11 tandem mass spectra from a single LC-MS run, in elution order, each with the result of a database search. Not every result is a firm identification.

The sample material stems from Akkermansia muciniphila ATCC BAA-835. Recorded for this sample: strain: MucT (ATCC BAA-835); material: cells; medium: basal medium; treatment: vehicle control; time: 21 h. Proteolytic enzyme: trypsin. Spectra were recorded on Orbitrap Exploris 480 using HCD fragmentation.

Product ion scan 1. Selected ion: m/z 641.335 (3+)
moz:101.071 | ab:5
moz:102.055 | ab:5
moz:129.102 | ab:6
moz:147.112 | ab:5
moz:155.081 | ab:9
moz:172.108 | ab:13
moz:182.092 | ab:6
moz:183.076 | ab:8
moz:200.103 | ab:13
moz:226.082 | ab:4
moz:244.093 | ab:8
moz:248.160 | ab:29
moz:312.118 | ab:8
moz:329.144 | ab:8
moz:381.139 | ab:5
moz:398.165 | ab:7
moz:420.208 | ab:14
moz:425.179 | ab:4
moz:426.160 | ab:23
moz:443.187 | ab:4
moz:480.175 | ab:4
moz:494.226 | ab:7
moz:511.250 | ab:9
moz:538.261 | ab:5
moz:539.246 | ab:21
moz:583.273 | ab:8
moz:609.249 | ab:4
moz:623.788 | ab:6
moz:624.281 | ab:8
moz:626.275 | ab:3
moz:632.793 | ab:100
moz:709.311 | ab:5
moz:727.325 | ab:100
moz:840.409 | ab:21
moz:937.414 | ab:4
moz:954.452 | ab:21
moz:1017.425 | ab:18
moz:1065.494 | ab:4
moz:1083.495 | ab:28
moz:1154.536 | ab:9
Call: KKM(ox)TAEDSALVNEVKDK
P(correct): 60%
Close rivals: another sequence or form 40%
Ion assignments: [(102.06, "immonium E"), (129.10, "b2(2+)"), (147.11, "y1")]
Probable co-eluting peptide: QAENISGYGDTK (2+), giving b2 200.10, y2 248.16, b3 329.14, y4 420.21, b4 443.19, y5 583.27, y7 727.33, y8 840.41, y9 954.45, y10 1083.50, y11 1154.54

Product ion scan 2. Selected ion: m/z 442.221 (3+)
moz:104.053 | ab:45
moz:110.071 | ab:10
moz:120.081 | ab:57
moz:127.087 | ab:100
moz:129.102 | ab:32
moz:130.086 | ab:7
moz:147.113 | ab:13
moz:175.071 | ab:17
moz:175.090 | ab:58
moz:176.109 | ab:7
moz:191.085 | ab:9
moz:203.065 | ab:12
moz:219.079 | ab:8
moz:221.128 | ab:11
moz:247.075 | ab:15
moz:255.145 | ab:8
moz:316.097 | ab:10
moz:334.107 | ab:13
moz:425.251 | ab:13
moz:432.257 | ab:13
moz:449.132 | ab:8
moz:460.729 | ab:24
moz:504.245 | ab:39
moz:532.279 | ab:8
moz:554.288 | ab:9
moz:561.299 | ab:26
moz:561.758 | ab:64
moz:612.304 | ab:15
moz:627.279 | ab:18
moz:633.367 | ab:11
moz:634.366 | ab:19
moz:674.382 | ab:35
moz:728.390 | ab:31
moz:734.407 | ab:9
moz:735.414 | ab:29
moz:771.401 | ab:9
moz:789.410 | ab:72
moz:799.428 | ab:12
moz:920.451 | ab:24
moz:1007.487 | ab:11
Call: TGETHAPDDLIR
P(correct): 90%
Intensity explained: 7%; Species: Akkermansia muciniphila; Order not shown by the fragments: G2-H5, P7-R12
Ion assignments: [(110.07, "immonium H"), (612.30, "y11(2+)"), (728.39, "y6"), (799.43, "y7")]
Probable co-eluting peptide: AMDSMDLEREK (3+), giving y1 147.11, y3 432.26, y4 561.30, y5 674.38, y6 789.41, y7 920.45, y8 1007.49

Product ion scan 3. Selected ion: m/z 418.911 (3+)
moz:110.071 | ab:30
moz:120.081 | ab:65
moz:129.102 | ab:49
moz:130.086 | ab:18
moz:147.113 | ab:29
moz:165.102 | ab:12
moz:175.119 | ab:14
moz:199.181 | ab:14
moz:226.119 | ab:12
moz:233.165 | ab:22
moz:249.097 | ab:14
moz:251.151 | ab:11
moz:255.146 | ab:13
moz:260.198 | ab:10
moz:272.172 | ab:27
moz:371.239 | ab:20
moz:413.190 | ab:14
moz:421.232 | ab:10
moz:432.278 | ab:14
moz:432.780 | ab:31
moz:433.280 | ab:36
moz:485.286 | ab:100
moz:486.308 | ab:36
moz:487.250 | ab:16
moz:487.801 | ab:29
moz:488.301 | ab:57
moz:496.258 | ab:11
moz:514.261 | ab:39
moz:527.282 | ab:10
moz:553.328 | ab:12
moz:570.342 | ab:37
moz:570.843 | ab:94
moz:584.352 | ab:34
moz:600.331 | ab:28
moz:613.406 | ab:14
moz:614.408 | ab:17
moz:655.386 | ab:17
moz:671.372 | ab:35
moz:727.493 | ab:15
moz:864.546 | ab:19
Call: KQTEIAVNVPR
P(correct): 99%
Intensity explained: 34%; Species: Akkermansia muciniphila; Order not shown by the fragments: K1-E4
Ion assignments: [(120.08, "b2-H2O(2+)"), (175.12, "y1"), (255.15, "y2-NH3"), (272.17, "y2"), (371.24, "y3"), (485.29, "y4"), (487.25, "b4"), (584.35, "y5"), (600.33, "b5"), (655.39, "y6"), (671.37, "b6")]

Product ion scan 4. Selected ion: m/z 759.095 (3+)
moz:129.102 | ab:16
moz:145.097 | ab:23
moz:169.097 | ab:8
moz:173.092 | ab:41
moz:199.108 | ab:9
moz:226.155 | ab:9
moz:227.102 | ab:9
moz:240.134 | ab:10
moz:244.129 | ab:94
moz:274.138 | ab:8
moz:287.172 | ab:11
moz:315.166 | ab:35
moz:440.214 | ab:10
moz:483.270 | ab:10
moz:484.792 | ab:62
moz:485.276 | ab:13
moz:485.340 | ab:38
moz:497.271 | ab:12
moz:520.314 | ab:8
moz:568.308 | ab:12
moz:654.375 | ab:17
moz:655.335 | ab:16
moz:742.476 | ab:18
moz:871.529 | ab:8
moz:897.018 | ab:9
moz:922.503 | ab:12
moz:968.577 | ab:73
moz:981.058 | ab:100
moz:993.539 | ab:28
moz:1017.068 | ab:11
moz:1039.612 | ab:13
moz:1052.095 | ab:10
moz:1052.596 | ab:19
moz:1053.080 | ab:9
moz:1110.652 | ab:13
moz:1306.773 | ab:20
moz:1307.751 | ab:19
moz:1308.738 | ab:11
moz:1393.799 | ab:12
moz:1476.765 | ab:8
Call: TAAAPAAAEKSPVAAPESAVPKLK
P(correct): 99%
Intensity explained: 80%; Species: Akkermansia muciniphila; Order not shown by the fragments: T1-A2, P5-A6, A7-K10, P12-V13, S18-V20, P21-K24
Ion assignments: [(129.10, "y1-H2O"), (145.10, "a2"), (169.10, "internal AP"), (173.09, "b2"), (199.11, "internal PE-CO"), (226.16, "internal PK"), (227.10, "internal PE"), (240.13, "internal AAP"), (244.13, "b3"), (287.17, "a4"), (315.17, "b4"), (440.21, "internal PAAAE"), (484.79, "y9(2+)"), (485.34, "y4"), (520.31, "y10(2+)"), (568.31, "internal PAAAEK"), (742.48, "y7"), (871.53, "y8"), (897.02, "y18(2+)"), (968.58, "y9"), (981.06, "y20(2+)"), (1039.61, "y10"), (1052.10, "y22(2+)"), (1052.60, "y22(2+) 13C"), (1110.65, "y11"), (1306.77, "y13"), (1393.80, "y14")]

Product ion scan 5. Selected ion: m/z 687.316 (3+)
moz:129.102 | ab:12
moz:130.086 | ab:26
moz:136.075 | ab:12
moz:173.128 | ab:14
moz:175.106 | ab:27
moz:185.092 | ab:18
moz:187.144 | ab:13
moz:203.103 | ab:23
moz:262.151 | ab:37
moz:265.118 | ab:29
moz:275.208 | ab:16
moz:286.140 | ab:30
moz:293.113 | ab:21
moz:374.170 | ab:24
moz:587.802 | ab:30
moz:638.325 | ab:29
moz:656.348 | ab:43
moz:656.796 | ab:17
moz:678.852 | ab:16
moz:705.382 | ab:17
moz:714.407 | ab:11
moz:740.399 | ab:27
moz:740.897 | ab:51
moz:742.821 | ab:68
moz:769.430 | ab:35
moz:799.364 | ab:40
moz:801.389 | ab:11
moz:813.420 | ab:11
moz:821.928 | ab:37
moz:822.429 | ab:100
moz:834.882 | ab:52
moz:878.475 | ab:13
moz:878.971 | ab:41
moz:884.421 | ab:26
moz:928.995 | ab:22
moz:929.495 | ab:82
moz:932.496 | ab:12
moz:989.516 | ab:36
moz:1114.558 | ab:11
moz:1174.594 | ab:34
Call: EYVALGDNSTRENSFDSR
P(correct): 90%
Intensity explained: 30%; Species: Akkermansia muciniphila; Order not shown by the fragments: E1-Y2, G6-D7, N8-D16, S17-R18
Ion assignments: [(136.08, "immonium Y"), (262.15, "y2"), (265.12, "a2"), (286.14, "internal LGD"), (293.11, "b2"), (374.17, "b3-H2O"), (656.80, "y11(2+)"), (742.82, "y13(2+)"), (799.36, "y14(2+)"), (834.88, "y15(2+)"), (884.42, "y16(2+)")]

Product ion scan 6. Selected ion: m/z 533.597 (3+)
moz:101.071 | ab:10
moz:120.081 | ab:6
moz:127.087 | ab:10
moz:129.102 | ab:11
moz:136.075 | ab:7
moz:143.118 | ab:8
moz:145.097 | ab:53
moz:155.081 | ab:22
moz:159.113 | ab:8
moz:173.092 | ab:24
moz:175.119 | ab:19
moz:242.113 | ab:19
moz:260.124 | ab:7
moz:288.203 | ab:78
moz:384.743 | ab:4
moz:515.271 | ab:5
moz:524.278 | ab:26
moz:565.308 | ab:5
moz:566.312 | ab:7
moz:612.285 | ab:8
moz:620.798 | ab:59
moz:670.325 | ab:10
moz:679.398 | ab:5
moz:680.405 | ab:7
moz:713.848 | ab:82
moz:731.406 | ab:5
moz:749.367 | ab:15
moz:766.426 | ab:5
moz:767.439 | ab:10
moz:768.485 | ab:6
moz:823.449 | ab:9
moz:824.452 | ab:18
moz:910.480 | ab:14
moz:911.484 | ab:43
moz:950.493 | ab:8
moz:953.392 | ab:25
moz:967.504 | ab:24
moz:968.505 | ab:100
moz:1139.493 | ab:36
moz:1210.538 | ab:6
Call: TASVPNRGCYFDLR
P(correct): 90%
Intensity explained: 49%; Species: Akkermansia muciniphila; Order not shown by the fragments: P5-D12
Ion assignments: [(120.08, "immonium F"), (136.08, "immonium Y"), (145.10, "a2"), (155.08, "b2-H2O"), (173.09, "b2"), (175.12, "y1"), (242.11, "b3-H2O"), (260.12, "b3"), (288.20, "y2"), (612.29, "y10-NH3(2+)"), (620.80, "y10(2+)"), (670.33, "y11(2+)"), (713.85, "y12(2+)"), (749.37, "y13(2+)")]

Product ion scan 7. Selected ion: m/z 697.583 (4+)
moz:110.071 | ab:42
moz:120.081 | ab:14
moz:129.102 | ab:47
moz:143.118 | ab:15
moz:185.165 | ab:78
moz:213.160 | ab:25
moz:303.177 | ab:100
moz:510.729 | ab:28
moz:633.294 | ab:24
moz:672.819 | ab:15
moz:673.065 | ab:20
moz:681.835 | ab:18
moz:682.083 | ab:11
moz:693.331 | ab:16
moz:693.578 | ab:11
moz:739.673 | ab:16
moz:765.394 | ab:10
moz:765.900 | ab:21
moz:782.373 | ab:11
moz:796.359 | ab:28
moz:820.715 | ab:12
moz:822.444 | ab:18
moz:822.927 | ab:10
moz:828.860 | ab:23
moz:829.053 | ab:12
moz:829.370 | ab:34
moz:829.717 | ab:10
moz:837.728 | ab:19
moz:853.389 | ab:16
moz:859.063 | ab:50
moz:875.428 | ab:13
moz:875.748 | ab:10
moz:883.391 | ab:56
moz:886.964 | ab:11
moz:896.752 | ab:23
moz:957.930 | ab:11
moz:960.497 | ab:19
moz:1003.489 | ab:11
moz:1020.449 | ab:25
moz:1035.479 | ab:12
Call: VLDDKFGVEKGMM(ox)STIHSYTNDQR
P(correct): 50%
Close rivals: VLDDKFGVEKGM(ox)MSTIHSYTNDQR 50%
The doubt is over which residue is modified.
Species: Akkermansia muciniphila
Ion assignments, taking the likeliest candidate: [(110.07, "immonium H"), (120.08, "immonium F"), (185.17, "a2"), (213.16, "b2"), (303.18, "y2"), (510.73, "y8(2+)"), (633.29, "y5"), (672.82, "y23(4+)"), (673.07, "y23(4+) 13C"), (693.33, "prec-NH3(4+)"), (693.58, "prec-NH3(4+) 13C"), (739.67, "y19(3+)"), (782.37, "y20(3+)"), (796.36, "y6"), (820.72, "y21(3+)"), (828.86, "y14(2+)"), (829.05, "b22(3+)"), (859.06, "y22(3+)"), (875.43, "b16-H2O(2+)"), (883.39, "y7"), (896.75, "y23(3+)"), (1020.45, "y8"), (1035.48, "y18(2+)")]

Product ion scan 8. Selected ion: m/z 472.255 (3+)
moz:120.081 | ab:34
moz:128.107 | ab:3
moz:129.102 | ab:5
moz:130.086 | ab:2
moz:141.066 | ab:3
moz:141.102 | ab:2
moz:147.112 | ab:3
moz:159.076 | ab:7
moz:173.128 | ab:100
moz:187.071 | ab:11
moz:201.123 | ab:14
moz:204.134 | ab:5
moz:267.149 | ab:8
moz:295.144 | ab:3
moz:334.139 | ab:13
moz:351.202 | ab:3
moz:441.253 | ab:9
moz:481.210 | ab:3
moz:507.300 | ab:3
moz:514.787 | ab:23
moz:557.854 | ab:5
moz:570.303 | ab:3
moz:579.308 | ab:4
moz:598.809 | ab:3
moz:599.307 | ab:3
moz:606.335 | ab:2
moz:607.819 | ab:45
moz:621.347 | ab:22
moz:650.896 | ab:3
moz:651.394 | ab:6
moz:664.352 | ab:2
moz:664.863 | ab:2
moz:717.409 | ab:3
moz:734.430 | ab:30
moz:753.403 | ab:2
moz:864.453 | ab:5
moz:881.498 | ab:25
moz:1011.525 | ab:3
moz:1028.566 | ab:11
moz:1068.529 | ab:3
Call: SLGEFFLNRFGK
P(correct): 99%
Intensity explained: 91%; Species: Akkermansia muciniphila; Order not shown by the fragments: S1-L2
Ion assignments: [(120.08, "immonium F"), (129.10, "y1-H2O"), (130.09, "y1-NH3"), (147.11, "y1"), (159.08, "internal GE-CO"), (173.13, "a2"), (187.07, "internal GE"), (201.12, "b2"), (204.13, "y2"), (267.15, "internal FF-CO"), (295.14, "internal FF"), (334.14, "internal GEF"), (351.20, "y3"), (441.25, "y7(2+)"), (481.21, "internal GEFF"), (507.30, "y4"), (514.79, "y8(2+)"), (570.30, "y9-H2O(2+)"), (579.31, "y9(2+)"), (598.81, "y10-H2O(2+)"), (599.31, "y10-NH3(2+)"), (607.82, "y10(2+)"), (621.35, "y5"), (717.41, "y6-NH3"), (734.43, "y6"), (881.50, "y7"), (1028.57, "y8")]

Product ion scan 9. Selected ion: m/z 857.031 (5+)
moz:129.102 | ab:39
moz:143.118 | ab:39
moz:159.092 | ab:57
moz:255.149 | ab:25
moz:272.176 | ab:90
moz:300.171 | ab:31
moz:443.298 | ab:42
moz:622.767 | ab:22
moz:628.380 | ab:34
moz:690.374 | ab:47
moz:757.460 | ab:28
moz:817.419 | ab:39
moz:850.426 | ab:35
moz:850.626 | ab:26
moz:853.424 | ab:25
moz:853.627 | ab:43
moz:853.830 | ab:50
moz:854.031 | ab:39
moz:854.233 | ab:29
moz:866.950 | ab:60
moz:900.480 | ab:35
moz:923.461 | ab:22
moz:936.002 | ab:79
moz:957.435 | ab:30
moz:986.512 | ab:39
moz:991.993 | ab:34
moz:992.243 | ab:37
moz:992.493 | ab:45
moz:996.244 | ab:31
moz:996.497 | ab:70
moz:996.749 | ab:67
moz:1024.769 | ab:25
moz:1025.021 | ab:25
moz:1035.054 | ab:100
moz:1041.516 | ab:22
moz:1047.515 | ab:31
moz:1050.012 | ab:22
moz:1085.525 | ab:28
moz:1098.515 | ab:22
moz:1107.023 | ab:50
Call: WLDEQGISYEDRHIVEQNPTAEELRSWIEGSGLPAKK
P(correct): 60%
Close rivals: another sequence or form 40%
Ion assignments: [(129.10, "y1-H2O"), (159.09, "immonium W"), (272.18, "a2"), (300.17, "b2"), (443.30, "y4"), (690.37, "y19(3+)"), (757.46, "y8"), (853.42, "prec-H2O(5+)"), (853.63, "prec-NH3(5+)"), (853.83, "prec-NH3(5+) 13C"), (854.03, "prec-NH3(5+) 13C2"), (854.23, "prec-NH3(5+) 13C3"), (900.48, "y16(2+)"), (936.00, "y17(2+)"), (986.51, "y18(2+)"), (1035.05, "y19(2+)"), (1050.01, "b17(2+)"), (1098.52, "b18-NH3(2+)"), (1107.02, "b18(2+)")]

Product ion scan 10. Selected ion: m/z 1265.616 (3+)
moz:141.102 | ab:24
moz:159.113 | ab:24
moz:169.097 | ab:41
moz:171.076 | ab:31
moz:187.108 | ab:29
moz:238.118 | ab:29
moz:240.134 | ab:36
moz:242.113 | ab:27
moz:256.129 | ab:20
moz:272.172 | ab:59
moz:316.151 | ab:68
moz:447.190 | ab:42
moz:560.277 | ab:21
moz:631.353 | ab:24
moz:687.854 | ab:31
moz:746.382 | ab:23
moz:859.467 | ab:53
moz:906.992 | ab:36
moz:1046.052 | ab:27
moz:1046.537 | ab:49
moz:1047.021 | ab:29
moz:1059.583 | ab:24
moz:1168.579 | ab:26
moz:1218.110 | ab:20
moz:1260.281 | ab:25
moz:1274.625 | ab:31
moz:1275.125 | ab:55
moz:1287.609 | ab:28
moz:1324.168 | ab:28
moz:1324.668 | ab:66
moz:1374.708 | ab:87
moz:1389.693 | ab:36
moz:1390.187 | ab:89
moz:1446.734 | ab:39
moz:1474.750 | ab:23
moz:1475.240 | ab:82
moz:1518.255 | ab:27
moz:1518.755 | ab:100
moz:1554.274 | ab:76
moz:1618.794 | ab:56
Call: SVEMLEASGLMVNVEDYDNKVGFSERANVPIEPR
P(correct): 90%
Intensity explained: 43%; Species: Akkermansia muciniphila; Order not shown by the fragments: S1-V2, E6-A7, G9-L10, N13-D16, Y17-D18, N19-E32, P33-R34
Ion assignments: [(159.11, "a2"), (169.10, "b2-H2O"), (187.11, "b2"), (272.17, "y2"), (316.15, "b3"), (447.19, "b4"), (560.28, "b5"), (906.99, "y16(2+)"), (1046.05, "y18(2+)"), (1274.63, "y22(2+)"), (1275.13, "y22(2+) 13C"), (1324.17, "y23(2+)"), (1324.67, "y23(2+) 13C"), (1389.69, "y24(2+)"), (1390.19, "y24(2+) 13C"), (1474.75, "y26(2+)"), (1518.26, "y27(2+)")]

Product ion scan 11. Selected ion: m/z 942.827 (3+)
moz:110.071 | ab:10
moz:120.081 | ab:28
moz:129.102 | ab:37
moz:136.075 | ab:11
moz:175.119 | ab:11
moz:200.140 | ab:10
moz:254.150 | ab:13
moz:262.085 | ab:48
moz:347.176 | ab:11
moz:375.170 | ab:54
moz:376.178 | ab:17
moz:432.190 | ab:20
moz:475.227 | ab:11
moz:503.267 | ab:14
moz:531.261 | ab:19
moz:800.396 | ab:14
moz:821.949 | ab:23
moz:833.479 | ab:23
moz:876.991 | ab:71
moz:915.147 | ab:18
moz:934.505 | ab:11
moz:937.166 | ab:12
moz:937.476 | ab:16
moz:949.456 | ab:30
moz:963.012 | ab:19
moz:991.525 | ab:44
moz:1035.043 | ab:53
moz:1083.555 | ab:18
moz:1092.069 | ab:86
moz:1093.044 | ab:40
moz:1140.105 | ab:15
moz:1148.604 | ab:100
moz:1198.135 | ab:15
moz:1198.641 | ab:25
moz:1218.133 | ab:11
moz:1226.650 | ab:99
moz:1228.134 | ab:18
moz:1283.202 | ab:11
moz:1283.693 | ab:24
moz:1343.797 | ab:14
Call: M(ox)NIGVLNSGGDSPGLNAVIEGVVGAASRR
P(correct): 90%
Intensity explained: 70%; Species: Akkermansia muciniphila; Order not shown by the fragments: M1-N2, P13-R28
Ion assignments: [(175.12, "y1"), (262.09, "b2"), (347.18, "a3"), (375.17, "b3"), (432.19, "b4"), (503.27, "a5"), (531.26, "b5"), (833.48, "y17(2+)"), (876.99, "y18(2+)"), (934.51, "y19(2+)"), (963.01, "y20(2+)"), (991.53, "y21(2+)"), (1035.04, "y22(2+)"), (1083.56, "y23-NH3(2+)"), (1092.07, "y23(2+)"), (1148.60, "y24(2+)"), (1198.14, "y25(2+)"), (1198.64, "y25(2+) 13C"), (1218.13, "y26-NH3(2+)"), (1226.65, "y26(2+)"), (1283.20, "y27(2+)"), (1283.69, "y27(2+) 13C")]